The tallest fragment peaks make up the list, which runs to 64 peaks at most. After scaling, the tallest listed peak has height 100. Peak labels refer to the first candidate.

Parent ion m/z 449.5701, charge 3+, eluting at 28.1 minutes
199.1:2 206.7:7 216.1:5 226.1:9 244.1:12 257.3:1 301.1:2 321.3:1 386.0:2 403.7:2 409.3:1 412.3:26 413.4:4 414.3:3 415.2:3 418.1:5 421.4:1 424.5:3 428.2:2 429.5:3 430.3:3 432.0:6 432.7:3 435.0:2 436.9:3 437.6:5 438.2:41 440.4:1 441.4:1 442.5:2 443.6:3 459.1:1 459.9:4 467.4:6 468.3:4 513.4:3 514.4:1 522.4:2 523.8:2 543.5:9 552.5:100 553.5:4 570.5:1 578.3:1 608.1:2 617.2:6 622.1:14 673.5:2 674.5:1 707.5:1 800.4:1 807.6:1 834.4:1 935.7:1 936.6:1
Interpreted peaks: 412.3 [y_4], 206.7 [y_4²⁺], 513.4 [y_5], 467.4 [y_8²⁺], 523.8 [y_9²⁺], 244.1 [b_2], 834.4 [b_7], 216.1 [a_2], 226.1 [b_2-H2O or y_2-H2O], 543.5 [b_10-H2O²⁺ or y_10-H2O²⁺], 552.5 [y_10²⁺ or b_10²⁺], 413.4 [y_4+i], 514.4 [y_5+i]
Best hit: NEGIKEYTPAPK (confidence 99%)
Modified residues: none; Molecular formula: C60H95N15O20; Calculated monoisotopic mass: 1345.6878 Da; Cleavages seen: 5 of 11; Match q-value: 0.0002; Source protein: (R)-2-hydroxy-4-methylpentanoate CoA-transferase (hadA, Q5U921); Position in protein: 358-369; Organism: Clostridioides difficile; Order taken from the database: N1-E2, K5-Y7, P9-K12

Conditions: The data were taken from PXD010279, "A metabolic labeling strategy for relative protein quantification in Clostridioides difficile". Organism(s): Clostridioides difficile 630. The sample: strain: 630Δerm; material: cells; extract: cytosolic protein fraction; medium: brain heart infusion (BHI) complex medium; time: late exponential phase; internal standard: 15N-labelled cells grown on 15N-CDCM. Digestion enzyme: trypsin. Instrument: LTQ Orbitrap Velos, CID. The fragment scans are low resolution (about ±0.5 m/z).